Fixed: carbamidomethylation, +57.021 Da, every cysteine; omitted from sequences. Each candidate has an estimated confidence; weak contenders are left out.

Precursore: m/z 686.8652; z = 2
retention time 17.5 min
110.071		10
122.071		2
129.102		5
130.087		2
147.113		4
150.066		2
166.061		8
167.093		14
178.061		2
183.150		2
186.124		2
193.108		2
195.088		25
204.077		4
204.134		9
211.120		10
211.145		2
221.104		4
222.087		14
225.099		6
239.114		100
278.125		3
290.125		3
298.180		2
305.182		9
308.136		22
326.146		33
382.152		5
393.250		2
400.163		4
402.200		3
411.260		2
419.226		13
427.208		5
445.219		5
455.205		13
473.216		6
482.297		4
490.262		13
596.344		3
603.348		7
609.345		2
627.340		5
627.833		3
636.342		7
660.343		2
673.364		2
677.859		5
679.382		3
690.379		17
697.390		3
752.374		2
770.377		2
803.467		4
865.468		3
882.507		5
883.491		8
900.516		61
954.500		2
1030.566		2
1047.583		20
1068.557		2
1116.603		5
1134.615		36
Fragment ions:
110.07	immonium H
129.10	y1-H2O
130.09	y1-NH3
147.11	y1
183.15	internal PI-CO
186.12	y2-H2O
204.13	y2
211.12	a2
211.15	internal PI
221.10	b2-H2O
225.10	internal HS
239.11	b2
305.18	y3
308.14	b3-H2O
326.15	b3
402.20	y4-NH3
411.26	internal PISL
419.23	y4
445.22	a4
455.21	b4-H2O
473.22	b4
482.30	internal PISLA
490.26	y5
596.34	internal PISLAN
603.35	y6
627.34	y12-H2O²⁺
627.83	y12-NH3²⁺
636.34	y12²⁺
677.86	prec-H2O²⁺
690.38	y7
752.37	b7-H2O
770.38	b7
803.47	y8
882.51	y9-H2O
883.49	y9-NH3
900.52	y9
954.50	b9
1030.57	y10-NH3
1047.58	y10
1068.56	b10
1116.60	y11-H2O
1134.62	y11
Candidates:
  THSFPISLANTGK - 0.99
Modified residues: none; Error: +0.9 ppm; Explained intensity: 81%; Bond coverage: 12 of 12; Protein match: DNA polymerase alpha-binding protein (CTF4, Q01454); Residues: 461-473; Protein's organism: Saccharomyces cerevisiae; Measured neutral mass: 1371.716 Da

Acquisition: Sampled organism(s): Saccharomyces cerevisiae. The study asks which proteins partner with the F-box protein Dia2 of the SCF-Dia2 ubiquitin ligase in budding yeast, and which partners depend on the Dia2 TPR domain. Protein A-tagged Dia2 or Dia2∆TPR was immunoprecipitated from S-phase cell extracts. Controls were TAP tag alone and TAP-tagged Sld5 of the CMG helicase. Experimental condition: strain: W303 background; material: cell extract immunoprecipitate; time: mid S-phase; extract: IgG immunoprecipitation, gel lane cut into 40 slices. The proteins were cleaved with trypsin. Instrument for these spectra: Orbitrap Exploris 480.